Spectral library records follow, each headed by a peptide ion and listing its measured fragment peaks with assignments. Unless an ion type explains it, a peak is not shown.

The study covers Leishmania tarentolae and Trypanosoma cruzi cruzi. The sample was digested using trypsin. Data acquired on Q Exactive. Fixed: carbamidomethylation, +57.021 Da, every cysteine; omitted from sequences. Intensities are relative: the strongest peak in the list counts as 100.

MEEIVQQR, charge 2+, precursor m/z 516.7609
86.097	38	L/I immonium
104.053	100	M immonium
175.119	77	y1
233.096	87	a2
261.091	73	b2
431.235	44	y3
530.300	64	y4
643.387	75	y5
772.426	85	y6
901.467	53	y7
Confidence: 99%